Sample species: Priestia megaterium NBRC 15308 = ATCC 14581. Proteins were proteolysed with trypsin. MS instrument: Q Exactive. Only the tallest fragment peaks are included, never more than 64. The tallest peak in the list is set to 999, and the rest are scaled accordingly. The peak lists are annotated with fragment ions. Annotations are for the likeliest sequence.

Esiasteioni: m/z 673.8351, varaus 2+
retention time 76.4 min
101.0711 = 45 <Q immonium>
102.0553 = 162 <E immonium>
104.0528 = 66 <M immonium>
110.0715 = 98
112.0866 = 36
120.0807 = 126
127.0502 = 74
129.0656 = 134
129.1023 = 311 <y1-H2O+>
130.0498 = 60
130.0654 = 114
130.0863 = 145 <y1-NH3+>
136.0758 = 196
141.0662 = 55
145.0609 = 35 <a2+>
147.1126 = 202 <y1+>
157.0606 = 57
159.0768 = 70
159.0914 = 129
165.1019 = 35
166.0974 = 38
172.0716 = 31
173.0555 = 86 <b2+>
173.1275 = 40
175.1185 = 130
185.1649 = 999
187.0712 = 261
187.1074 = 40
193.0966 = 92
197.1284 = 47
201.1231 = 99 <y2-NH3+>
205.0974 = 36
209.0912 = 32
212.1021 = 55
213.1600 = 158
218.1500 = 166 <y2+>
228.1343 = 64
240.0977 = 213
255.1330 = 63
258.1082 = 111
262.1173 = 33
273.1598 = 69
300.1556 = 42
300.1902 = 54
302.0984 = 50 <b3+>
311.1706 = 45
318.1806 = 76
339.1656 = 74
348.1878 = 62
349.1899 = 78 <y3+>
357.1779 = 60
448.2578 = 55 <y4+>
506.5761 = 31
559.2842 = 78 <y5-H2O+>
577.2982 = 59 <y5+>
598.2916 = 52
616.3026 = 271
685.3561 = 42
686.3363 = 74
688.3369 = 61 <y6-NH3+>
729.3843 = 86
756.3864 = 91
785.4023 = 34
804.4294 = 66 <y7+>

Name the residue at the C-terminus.
K (lysine).

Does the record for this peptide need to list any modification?
The answer is no.

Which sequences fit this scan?
DGEQLVQEVMAK
ID confidence: confident

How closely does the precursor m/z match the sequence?
A theoretical m/z of 673.8347 puts the error at +0.7 ppm.

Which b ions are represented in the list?
b2 and b3.

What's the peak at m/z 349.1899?
At m/z 349.1899 the ion is y3+, which denotes the last 3 residues (MAK), charge 1+.

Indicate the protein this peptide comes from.
Response regulator (BG04_3522, A0A0B6AQP6), residues 37 to 48.